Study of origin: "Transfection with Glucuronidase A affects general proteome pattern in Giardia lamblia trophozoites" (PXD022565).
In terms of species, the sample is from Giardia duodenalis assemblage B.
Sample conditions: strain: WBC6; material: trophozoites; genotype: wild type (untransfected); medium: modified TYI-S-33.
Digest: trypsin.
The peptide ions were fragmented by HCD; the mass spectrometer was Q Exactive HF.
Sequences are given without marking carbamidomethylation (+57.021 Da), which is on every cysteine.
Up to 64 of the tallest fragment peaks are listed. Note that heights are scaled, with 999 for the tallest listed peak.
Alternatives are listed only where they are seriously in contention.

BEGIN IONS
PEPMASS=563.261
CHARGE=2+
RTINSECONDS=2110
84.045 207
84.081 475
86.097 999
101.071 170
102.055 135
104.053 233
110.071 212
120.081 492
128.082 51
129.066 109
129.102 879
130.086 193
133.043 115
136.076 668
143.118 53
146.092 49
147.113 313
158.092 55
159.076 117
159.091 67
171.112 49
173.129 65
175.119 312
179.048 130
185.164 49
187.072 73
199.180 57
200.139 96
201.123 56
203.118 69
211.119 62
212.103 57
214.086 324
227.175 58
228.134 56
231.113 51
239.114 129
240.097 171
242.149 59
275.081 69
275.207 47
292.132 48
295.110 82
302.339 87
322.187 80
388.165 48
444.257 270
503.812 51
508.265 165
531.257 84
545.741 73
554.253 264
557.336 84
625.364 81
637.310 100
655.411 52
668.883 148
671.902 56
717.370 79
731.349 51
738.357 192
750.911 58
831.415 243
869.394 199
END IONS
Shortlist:
1. QQMTEWFR [0.99]
Elemental formula: C50H72N14O14S
Calculated mass: 1124.5073 Da
Intensity explained: 30%
Species: Giardia duodenalis
Measured neutral mass: 1124.507 Da
Order not fixed by the main ion series: none
Peak identities:
ion	m/z
E-H2O immonium	84.045
a(1)	101.071
E immonium	102.055
M immonium	104.053
F immonium	120.081
y(1)-NH3	158.092
W immonium	159.091
y(1)	175.119
b(2)-H2O	239.114
b(2)-NH3	240.097
y(2)	322.187
b(3)	388.165
y(3)	508.265
precursor-H2O^2	554.253
y(4)	637.310
y(5)	738.357
y(6)	869.394